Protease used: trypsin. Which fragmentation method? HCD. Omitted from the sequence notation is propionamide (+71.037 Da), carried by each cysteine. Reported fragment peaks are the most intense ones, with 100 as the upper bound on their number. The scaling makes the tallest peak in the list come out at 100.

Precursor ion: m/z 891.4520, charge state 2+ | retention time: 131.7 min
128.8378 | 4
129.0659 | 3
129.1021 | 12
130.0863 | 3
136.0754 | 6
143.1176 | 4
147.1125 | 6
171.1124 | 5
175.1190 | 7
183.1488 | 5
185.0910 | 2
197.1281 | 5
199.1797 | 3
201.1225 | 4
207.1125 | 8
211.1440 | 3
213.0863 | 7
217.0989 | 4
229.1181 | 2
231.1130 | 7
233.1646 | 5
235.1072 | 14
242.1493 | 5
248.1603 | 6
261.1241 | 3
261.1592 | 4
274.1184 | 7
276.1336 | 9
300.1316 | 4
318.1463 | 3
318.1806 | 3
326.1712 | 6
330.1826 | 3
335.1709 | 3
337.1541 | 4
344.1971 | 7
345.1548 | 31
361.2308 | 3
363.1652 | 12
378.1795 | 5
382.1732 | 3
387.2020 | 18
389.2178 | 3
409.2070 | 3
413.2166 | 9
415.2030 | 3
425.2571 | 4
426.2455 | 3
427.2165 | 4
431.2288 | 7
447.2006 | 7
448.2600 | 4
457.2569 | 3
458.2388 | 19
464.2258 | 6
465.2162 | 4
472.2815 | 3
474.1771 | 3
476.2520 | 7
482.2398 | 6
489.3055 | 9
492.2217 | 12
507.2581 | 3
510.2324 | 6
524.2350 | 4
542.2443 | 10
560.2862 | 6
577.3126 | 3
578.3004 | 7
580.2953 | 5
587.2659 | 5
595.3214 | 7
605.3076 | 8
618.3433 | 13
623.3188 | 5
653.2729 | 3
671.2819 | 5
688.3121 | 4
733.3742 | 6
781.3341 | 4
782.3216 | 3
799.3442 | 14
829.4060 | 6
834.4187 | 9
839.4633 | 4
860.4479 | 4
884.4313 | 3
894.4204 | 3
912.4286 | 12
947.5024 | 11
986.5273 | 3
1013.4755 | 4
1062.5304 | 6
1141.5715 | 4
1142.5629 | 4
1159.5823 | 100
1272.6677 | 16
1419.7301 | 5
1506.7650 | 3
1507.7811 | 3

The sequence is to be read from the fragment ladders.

Converting the precursor at m/z 891.4520 (2+) to neutral mass gives 1780.889 Da.

y series, read from the C-terminus, beginning at water plus a proton (19.018):
y1 147.1125: +128.0947 = K
y2 248.1603: +101.0478 = T
y4 489.3055: +241.1452 = possibly L/I + Q (order not shown)
y5 618.3433: +129.0378 = E
y6 733.3742: +115.0309 = D
y7 834.4187: +101.0445 = T
y8 947.5024: +113.0837 = L/I
y9 1062.5304: +115.0280 = D
y10 1159.5823: +97.0519 = P
y11 1272.6677: +113.0854 = L/I
y12 1419.7301: +147.0624 = F
y13 1506.7650: +87.0349 = S
Gap between the last y ion and the whole peptide (MH+): 275.13 = possibly F + Q, or K + M(+15.99) (order not shown)

b ladder, read from the N-terminal end, beginning with a proton (1.007):
b? 129.0659: +128.0586 = possibly Q, or A + G (order not shown)
b? 276.1336: +147.0677 = F
b? 363.1652: +87.0316 = S
b? 510.2324: +147.0672 = F
b? 623.3188: +113.0864 = L/I

These steps get as far as {128.0586}FSFLPDLTDE{241.1452}TK, leaving the gaps open. L is written for L/I.

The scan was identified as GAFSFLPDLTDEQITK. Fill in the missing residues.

GA weighs 128.059, for the gap of 128.0586.
QI weighs 241.143, for the gap of 241.1452.
Its calculated mass is 1780.888 Da, and the precursor gives 1780.889.

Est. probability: 99%
Ions assigned: 129.0659 (b2) | 129.1021 (y1-H2O) | 130.0863 (y1-NH3) | 147.1125 (y1) | 183.1488 (LP-CO internal) | 185.0910 (PD-CO internal) | 201.1225 (DL-CO internal) | 207.1125 (FS-CO internal) | 211.1440 (LP internal) | 213.0863 (PD internal) | 217.0989 (FS-H2O internal) | 229.1181 (DL internal) | 233.1646 (FL-CO internal) | 235.1072 (FS internal) | 242.1493 (QI internal) | 248.1603 (y2) | 261.1592 (FL internal) | 276.1336 (b3) | 326.1712 (LPD internal) | 335.1709 (a4) | 345.1548 (b4-H2O) | 363.1652 (b4) | 382.1732 (FSF internal) | 427.2165 (PDLT internal) | 482.2398 (a5) | 489.3055 (y4) | 492.2217 (b5-H2O) | 510.2324 (b5) | 542.2443 (PDLTD internal) | 580.2953 (y10(2+)) | 595.3214 (a6) | 605.3076 (b6-H2O) | 618.3433 (y5) | 623.3188 (b6) | 733.3742 (y6) | 834.4187 (y7) | 947.5024 (y8) | 1062.5304 (y9) | 1141.5715 (y10-H2O) | 1142.5629 (y10-NH3) | 1159.5823 (y10) | 1272.6677 (y11) | 1419.7301 (y12) | 1506.7650 (y13) | 1507.7811 (y13 isotope)